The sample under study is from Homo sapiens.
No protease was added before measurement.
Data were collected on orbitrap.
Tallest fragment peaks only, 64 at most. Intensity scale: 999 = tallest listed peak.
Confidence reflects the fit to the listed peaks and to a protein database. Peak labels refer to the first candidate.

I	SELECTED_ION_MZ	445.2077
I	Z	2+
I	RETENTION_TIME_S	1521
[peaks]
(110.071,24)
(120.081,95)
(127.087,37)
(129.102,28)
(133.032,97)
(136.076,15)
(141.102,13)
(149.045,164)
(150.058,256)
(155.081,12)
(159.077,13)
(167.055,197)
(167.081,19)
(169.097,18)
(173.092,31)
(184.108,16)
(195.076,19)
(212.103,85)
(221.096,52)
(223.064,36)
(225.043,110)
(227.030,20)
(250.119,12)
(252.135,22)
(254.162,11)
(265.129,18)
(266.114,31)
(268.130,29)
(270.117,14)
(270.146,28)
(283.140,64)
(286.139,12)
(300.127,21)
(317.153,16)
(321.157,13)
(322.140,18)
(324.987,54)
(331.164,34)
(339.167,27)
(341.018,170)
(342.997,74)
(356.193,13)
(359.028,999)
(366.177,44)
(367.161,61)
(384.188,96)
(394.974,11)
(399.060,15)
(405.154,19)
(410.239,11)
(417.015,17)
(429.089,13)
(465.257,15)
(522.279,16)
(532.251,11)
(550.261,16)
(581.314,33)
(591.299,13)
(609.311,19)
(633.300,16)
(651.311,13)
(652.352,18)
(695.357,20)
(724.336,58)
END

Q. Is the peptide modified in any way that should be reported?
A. No, nothing to report.

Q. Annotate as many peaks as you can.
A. 150.058 [y1], 221.096 [y2], 322.140 [y3], 212.103 [b2], 283.140 [b3], 384.188 [b4], 195.076 [b2-NH3], 265.129 [b3-H2O], 266.114 [b3-NH3], 366.177 [b4-H2O], 367.161 [b4-NH3], 550.261 [b6-H2O], 651.311 [b7-H2O], 184.108 [a2], 356.193 [a4], 252.135 [int(PAT-H2O)], 268.130 [int(TPS-H2O)], 270.146 [int(PAT)], 286.139 [int(TPS)]

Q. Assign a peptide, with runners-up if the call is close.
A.
1) NPATPSTAM	very high, 99%

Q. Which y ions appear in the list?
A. y1, y2 and y3.